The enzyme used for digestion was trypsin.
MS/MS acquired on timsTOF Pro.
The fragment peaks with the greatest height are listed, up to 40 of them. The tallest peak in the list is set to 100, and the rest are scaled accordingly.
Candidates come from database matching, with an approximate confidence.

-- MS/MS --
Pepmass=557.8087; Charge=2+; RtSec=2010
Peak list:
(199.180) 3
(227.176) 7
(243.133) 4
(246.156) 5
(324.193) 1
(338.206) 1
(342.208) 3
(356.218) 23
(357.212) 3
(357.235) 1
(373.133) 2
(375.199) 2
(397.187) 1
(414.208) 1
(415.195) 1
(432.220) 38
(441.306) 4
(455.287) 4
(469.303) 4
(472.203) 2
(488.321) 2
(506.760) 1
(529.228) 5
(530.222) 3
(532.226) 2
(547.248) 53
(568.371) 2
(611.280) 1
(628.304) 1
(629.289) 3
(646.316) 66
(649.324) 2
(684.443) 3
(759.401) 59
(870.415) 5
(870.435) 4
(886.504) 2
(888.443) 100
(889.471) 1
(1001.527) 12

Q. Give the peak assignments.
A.
246.156	y2 +AR
375.199	y3 +E
432.220	y4 +G
547.248	y5 +D
646.316	y6 +V
759.401	y7 +L
888.443	y8 +E
1001.527	y9 +I
227.176	b2 +LI
356.218	b3 +E
469.303	b4 +L
568.371	b5 +V
414.208	y4-H2O
415.195	y4-NH3
530.222	y5-NH3
628.304	y6-H2O
629.289	y6-NH3
870.435	y8-H2O
338.206	b3-H2O
199.180	a2
441.306	a4
243.133	internal IE
373.133	internal DGEA
455.287	internal IELV

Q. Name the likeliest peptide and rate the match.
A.
- LIELVDGEAR	99%

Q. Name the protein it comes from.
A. Oxidoreductase (CCNA_01178, A0A0H3C6N8), residues 4 to 13.

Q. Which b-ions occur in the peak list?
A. b2, b3, b4 and b5.

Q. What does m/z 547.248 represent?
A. The identity of the m/z 547.248 peak is y5: the last 5 residues (DGEAR), charge 1+.

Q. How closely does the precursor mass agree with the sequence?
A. Calculated m/z: 557.8088; error: -0.1 ppm.